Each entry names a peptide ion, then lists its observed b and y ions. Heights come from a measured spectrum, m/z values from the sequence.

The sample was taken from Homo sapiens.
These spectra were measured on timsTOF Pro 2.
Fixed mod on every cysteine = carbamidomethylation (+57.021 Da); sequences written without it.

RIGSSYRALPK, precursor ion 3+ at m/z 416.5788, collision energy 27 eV
BEGIN PEAKS
> 244.1656 45 (y2)
> 357.2496 38 (y3)
> 410.7249 91 (b7²⁺)
> 414.2459 44 (b4)
> 446.2434 100 (b8²⁺)
> 501.2780 45 (b5)
> 502.7854 85 (b9²⁺)
> 546.3140 31 (y10²⁺)
> 551.3118 39 (b10²⁺)
> 664.3413 10 (b6)
> 747.4512 27 (y6)
> 891.4796 26 (b8)
> 978.5367 21 (y9)
END PEAKS

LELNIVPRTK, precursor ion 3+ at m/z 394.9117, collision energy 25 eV
BEGIN PEAKS
> 243.1339 56 (b2)
> 356.2180 66 (b3)
> 501.3144 100 (y4)
> 600.3828 43 (y5)
> 827.5098 65 (y7)
END PEAKS

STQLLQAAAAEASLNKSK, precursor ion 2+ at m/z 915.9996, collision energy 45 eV
BEGIN PEAKS
> 317.1456 46 (b3)
> 430.2296 100 (b4)
> 476.2827 47 (y4)
> 543.3137 20 (b5)
> 671.3723 22 (b6)
> 676.3988 25 (y6)
> 742.4094 25 (b7)
> 747.4359 50 (y7)
> 813.4465 26 (b8)
> 876.4785 20 (y8)
> 884.4836 31 (b9)
> 947.5156 24 (y9)
> 955.5208 26 (b10)
> 1018.5527 35 (y10)
> 1084.5634 26 (b11)
> 1089.5898 82 (y11)
> 1160.6270 31 (y12)
> 1288.6855 23 (y13)
END PEAKS

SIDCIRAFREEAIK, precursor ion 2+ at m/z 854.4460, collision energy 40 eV
BEGIN PEAKS
> 460.2766 98 (y4)
> 589.3192 100 (y5)
> 745.3661 24 (b6)
> 745.4203 96 (y6)
> 892.4887 96 (y7)
> 963.4717 51 (b8)
> 963.5258 56 (y8)
END PEAKS